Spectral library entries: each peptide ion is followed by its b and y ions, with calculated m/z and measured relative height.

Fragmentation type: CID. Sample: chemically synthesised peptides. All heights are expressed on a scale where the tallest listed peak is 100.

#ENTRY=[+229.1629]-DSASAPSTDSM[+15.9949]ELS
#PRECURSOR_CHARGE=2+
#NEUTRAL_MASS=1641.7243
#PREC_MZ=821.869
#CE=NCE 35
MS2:
345.197: 3 b1
432.229: 3 b2
495.212: 2 y4
503.266: 13 b3
582.244: 2 y5
590.298: 15 b4
661.335: 100 b5
697.271: 5 y6
758.388: 7 b6
798.319: 8 y7
845.420: 6 b7
885.351: 1 y8
946.468: 8 b8
982.403: 67 y9
1053.440: 9 y10
1061.495: 5 b9
1140.473: 7 y11
1148.527: 3 b10
1295.562: 3 b11
1298.542: 1 y13
1424.605: 4 b12

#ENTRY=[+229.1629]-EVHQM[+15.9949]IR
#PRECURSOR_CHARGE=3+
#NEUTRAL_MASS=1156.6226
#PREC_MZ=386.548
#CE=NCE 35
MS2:
175.119: 11 y1
282.152: 6 y4 2+
288.203: 11 y2
298.174: 50 b3 2+
350.682: 28 y5 2+
359.213: 100 b1
362.203: 39 b4 2+
400.216: 50 y6 2+
435.238: 28 y3
458.281: 50 b2
492.263: 11 b6 2+
563.297: 56 y4
595.340: 33 b3

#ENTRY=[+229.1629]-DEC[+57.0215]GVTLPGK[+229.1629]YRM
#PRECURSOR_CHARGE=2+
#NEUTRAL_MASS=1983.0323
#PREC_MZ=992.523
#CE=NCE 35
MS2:
345.197: 18 b1
474.240: 14 b2
634.270: 9 b3
691.292: 23 b4
755.907: 18 y11 2+
790.360: 41 b5
820.429: 100 y12 2+
826.481: 5 y4
839.947: 9 b11 2+
883.502: 14 y5
891.408: 36 b6
917.998: 50 b12 2+
980.555: 77 y6
1004.492: 23 b7
1093.639: 23 y7
1194.687: 41 y8
1293.755: 5 y9
1350.776: 14 y10
1510.807: 14 y11
1639.850: 14 y12